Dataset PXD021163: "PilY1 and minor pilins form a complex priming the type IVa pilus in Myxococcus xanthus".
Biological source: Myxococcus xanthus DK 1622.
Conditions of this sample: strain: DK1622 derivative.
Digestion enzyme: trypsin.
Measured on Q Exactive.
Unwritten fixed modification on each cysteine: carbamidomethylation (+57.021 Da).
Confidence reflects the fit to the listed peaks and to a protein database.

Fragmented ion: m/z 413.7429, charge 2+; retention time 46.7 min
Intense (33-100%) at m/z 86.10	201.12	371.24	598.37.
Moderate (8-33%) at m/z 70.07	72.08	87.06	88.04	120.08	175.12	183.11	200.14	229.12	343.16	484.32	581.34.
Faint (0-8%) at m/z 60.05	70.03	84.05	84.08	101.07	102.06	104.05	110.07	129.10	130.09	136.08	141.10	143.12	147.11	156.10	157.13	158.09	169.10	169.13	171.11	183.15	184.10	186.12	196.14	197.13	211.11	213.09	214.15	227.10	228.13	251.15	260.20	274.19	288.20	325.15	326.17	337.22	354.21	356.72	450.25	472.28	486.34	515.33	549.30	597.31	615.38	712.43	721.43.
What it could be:
* DLNLPVR (99%)
Mods: none
Precursor error: +0.5 ppm
Intensity explained: 75%
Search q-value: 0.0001
Species: Myxococcus xanthus
What each peak is: immonium P at 70.07, immonium V at 72.08, immonium L/I at 86.10, immonium N at 87.06, a1+ at 88.04, y1-NH3+ at 158.09, PV-CO internal at 169.13, y1+ at 175.12, PV internal at 197.13, LN-CO internal at 200.14, a2+ at 201.12, b2-H2O+ at 211.11, LN internal at 228.13, b2+ at 229.12, y2+ at 274.19, b3-H2O+ at 325.15, b3+ at 343.16, y3-NH3+ at 354.21, y3+ at 371.24, y4+ at 484.32, y5-NH3+ at 581.34, y5+ at 598.37